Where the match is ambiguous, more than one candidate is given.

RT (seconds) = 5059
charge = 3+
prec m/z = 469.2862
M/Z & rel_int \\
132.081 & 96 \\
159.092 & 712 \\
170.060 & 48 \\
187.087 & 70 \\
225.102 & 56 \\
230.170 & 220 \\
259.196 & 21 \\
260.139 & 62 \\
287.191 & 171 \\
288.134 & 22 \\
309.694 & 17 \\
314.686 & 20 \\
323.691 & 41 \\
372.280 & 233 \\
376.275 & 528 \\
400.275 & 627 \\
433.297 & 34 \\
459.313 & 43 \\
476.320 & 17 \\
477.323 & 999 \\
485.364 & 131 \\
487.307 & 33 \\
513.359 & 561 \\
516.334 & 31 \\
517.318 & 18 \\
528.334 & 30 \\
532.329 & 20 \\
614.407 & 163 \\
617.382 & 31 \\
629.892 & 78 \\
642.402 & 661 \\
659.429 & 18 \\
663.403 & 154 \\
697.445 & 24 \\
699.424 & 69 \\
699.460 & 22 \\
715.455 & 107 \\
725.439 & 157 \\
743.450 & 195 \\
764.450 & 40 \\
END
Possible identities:
1. [+229.1629]-GLLETWTK[+229.1629] (0.99)
Chemical formula: C60[13C]8H110N12[15N]2O17; Mass error: -1.0 ppm; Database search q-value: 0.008; Species: Drosophila melanogaster; Residues whose order the peaks leave open: none
Annotated peaks: 477.323 [y2] | 159.092 [immonium W] | 642.402 [b4] | 400.275 [b2] | 513.359 [b3] | 376.275 [y1] | 372.280 [a2] | 230.170 [tag ion] | 743.450 [b5] | 287.191 [b1] | 614.407 [a4] | 725.439 [b5-H2O] | 663.403 [y3] | 485.364 [a3] | 715.455 [a5] | 260.139 [int(TW-CO)] | 459.313 [y2-H2O] | 323.691 [y3-NH3++] | 764.450 [y4] | 288.134 [int(TW)] | 259.196 [a1]

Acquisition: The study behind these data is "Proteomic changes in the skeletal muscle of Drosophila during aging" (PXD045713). The sample is from Drosophila melanogaster. Experimental condition: run type: fraction series; strain: w1118; material: thorax (skeletal muscle), male; mixed conditions: age 1 week and 8 weeks; fraction: 8. The proteins were cleaved with trypsin. Which instrument and fragmentation? Orbitrap Fusion and HCD.